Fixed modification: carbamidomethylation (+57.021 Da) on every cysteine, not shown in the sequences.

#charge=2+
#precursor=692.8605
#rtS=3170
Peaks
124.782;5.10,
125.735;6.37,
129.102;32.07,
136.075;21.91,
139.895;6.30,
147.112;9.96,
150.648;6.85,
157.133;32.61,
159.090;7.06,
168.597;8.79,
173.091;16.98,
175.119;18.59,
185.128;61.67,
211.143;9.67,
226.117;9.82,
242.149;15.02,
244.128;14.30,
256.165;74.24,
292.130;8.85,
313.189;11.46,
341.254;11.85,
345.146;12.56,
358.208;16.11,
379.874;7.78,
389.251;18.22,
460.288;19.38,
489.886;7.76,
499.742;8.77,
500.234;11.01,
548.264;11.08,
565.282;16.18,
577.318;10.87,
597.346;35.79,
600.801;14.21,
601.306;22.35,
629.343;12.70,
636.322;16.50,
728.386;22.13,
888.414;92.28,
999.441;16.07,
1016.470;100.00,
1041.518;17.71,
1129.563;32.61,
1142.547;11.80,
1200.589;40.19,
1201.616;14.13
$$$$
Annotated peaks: 175.119 -> y1, 389.251 -> y3, 460.288 -> y4, 597.346 -> y5, 728.386 -> y6, 888.414 -> y7, 1016.470 -> y8, 1129.563 -> y9, 565.282 -> y9++, 1200.589 -> y10, 600.801 -> y10++, 636.322 -> y11++, 185.128 -> b2, 256.165 -> b3, 999.441 -> y8-NH3, 157.133 -> a2, 242.149 -> int(LQ), 313.189 -> int(ALQ)
Candidates, best first:
1) IAALQCMHALTR (99%)
Mass error: -3.7 ppm
Matched intensity: 65%
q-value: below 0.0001
Taxon: Homo sapiens

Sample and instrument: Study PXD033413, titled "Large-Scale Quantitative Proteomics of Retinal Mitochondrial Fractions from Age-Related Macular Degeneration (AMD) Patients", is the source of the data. The specimen is from Homo sapiens. Sample details: material: retinal pigment epithelium, organelle-enriched fraction; clinical group: early AMD (Minnesota Grading System stage 2). Peptides were produced with trypsin as the protease. Spectra were acquired on Orbitrap Fusion Lumos.